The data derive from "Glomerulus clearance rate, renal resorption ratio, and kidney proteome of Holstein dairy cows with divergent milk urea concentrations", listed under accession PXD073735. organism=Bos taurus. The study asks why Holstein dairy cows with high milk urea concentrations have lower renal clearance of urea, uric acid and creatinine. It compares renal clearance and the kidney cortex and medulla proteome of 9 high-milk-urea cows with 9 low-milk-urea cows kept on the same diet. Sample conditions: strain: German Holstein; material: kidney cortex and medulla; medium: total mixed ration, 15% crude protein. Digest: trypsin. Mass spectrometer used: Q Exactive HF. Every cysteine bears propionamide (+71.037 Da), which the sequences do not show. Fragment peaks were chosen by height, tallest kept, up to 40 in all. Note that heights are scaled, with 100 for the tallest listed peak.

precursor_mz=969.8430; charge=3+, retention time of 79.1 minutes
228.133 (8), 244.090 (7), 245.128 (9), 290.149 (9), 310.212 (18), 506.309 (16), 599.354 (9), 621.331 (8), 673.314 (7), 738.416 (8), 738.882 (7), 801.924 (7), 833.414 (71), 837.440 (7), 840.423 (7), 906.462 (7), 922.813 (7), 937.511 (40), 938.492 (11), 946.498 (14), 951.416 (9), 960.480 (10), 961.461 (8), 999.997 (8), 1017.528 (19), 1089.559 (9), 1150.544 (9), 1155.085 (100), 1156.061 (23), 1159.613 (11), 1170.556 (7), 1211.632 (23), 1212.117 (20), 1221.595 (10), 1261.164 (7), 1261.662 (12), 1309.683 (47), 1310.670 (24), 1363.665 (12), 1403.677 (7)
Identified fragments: 506.309 [y4], 621.331 [y5], 833.414 [y7], 946.498 [y8], 1017.528 [y9], 1159.613 [y11], 1403.677 [y13], 999.997 [y19^2+], 1155.085 [y22^2+], 1211.632 [y23^2+], 1261.164 [y24^2+], 1309.683 [y25^2+], 290.149 [b3], 599.354 [b6], 228.133 [int GAV], 245.128 [int FP], 310.212 [int PVL], 1261.662 [y24^2+ 13C]
Interpretation: AAFPVLPNVRPGAVDEDAAALPDDIAFR
How sure: 90%
PTMs: none; Precursor mass error: +5.0 ppm; Bond coverage: 12 of 27; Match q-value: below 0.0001; Taxon: Bos taurus; Residues the ladder does not order: A1-F3, P7-V9, R10-D15, E16-D17, P22-D23, I25-R28